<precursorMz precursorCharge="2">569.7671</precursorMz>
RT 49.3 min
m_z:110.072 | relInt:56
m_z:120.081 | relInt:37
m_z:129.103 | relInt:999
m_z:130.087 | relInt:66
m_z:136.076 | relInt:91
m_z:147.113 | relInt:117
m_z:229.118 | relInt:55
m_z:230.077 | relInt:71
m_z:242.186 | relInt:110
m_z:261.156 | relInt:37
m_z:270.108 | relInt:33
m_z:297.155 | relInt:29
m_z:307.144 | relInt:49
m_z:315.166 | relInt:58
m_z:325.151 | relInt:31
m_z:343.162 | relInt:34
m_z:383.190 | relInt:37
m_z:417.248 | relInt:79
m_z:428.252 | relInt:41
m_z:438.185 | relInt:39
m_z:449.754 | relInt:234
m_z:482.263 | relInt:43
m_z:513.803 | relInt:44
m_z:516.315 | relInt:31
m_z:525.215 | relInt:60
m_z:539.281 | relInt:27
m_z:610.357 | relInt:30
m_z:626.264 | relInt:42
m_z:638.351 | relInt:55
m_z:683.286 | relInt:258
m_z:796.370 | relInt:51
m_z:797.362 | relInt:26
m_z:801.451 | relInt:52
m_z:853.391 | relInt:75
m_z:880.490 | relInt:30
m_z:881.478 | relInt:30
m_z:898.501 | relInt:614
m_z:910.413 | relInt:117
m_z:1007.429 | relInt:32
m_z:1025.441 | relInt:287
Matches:
  LN(deam)GGLGTSMGCK - very high, 99%
Formula: C45H79N13O17S2; Theoretical neutral mass: 1137.5158 Da; Intensity explained: 58%; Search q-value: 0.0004
Peak assignments:
129.103  y1-18
130.087  y1-17
147.113  y1
229.118  b2
230.077  internal N(deam)GG
307.144  y3
315.166  a4
325.151  b4-18
343.162  b4
438.185  y4
525.215  y5
626.264  y6
683.286  y7
796.370  y8
853.391  y9
910.413  y10
1007.429  y11-18
1025.441  y11

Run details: Sample: Mus musculus. Sample conditions: strain: C57BL/10J; extract: SDS lysate, MED FASP LysC and trypsin digest. enzyme=trypsin. Note that the data were acquired on Q Exactive HF with HCD fragmentation.